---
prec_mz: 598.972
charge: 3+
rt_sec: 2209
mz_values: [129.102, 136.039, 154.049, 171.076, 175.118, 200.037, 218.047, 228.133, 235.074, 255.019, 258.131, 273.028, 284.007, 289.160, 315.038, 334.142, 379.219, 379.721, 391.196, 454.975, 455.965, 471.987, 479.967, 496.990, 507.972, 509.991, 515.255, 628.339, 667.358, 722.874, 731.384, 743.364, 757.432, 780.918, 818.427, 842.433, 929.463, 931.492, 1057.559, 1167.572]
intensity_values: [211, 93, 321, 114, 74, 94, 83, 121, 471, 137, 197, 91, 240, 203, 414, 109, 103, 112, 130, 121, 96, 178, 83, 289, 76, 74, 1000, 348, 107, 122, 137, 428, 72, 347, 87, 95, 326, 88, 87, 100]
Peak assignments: b2-CH4SO = 171.076, y1 = 175.118, int VQ = 228.133, b2 = 235.074, y4^2 = 258.131, y2 = 289.160, b3 = 334.142, int VQY = 391.196, y4 = 515.255, y5 = 628.339, y11^2 = 667.358, y12-NH3^2 = 722.874, y12^2 = 731.384, y6 = 743.364, y13^2 = 780.918, y7 = 842.433, y8 = 929.463, y9 = 1057.559, b10 = 1167.572
Interpretation: SM[Oxidation]VQYLKSVDIPENR
Estimated confidence: 99%
Modified residues: oxidation on M2; Calculated monoisotopic mass: 1793.8982 Da; Protein: Isoamyl acetate-hydrolyzing esterase 1 homolog (IAH1, Q2TAA2); Organism: Homo sapiens; Precursor neutral mass: 1793.894 Da; Order not shown by the fragments: S1-M2, Y5-L6, P12-E13

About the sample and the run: The sample material stems from Homo sapiens. Proteins were subjected to digestion with trypsin. Fragmentation was carried out by HCD.